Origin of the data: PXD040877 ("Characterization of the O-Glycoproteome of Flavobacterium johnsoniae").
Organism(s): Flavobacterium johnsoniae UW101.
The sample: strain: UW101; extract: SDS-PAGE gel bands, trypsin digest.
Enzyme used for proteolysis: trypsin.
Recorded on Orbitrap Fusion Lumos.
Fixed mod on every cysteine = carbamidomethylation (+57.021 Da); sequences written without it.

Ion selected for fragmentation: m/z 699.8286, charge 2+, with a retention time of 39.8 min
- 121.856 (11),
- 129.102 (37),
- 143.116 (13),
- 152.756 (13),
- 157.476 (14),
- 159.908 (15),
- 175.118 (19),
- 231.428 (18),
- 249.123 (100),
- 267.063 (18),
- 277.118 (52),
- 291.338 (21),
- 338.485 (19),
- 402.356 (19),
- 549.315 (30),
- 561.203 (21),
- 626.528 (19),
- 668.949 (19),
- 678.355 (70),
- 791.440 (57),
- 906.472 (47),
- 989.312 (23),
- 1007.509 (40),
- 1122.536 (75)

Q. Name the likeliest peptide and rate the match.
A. FEDTDIEFVGAR, near certain

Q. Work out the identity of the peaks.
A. y1 (175.118), a2 (249.123), b2 (277.118), y5 (549.315), y6 (678.355), y7 (791.440), y8 (906.472), y9 (1007.509), y10 (1122.536)